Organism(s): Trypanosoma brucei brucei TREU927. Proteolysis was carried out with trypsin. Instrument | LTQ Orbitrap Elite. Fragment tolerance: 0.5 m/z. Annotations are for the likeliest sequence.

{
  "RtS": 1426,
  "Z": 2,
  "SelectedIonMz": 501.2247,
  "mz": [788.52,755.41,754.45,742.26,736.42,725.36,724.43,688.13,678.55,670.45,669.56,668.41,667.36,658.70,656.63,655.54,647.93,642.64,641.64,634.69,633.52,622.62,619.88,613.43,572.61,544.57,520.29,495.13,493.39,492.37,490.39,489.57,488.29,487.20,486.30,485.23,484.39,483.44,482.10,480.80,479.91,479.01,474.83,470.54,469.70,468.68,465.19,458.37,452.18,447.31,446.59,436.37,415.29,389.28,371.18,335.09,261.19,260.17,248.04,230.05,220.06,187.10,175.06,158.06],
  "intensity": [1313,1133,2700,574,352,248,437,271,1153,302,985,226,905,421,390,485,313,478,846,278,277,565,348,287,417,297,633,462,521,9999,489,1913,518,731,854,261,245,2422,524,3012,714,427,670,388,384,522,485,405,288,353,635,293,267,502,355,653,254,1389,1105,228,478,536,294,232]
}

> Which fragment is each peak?
260.17  y2
389.28  y3
520.29  y4
667.36  y5
754.45  y6
248.04  b2
335.09  b3
482.10  b4
742.26  b6
371.18  y3-H2O
736.42  y6-H2O
230.05  b2-H2O
220.06  a2
492.37  precursor-H2O++
668.41  y5 M+1
755.41  y6 M+1

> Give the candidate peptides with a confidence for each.
C[Carbamidomethyl]SSFMELK
Chance of being right: 0.99

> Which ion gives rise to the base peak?
Peak m/z 492.37 -> precursor-H2O++: the whole peptide after loss of water.

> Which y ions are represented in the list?
y2, y3, y4, y5 and y6.

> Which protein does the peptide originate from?
RNA-editing ligase 1, mitochondrial (REL1, P86927), residues 310 to 317.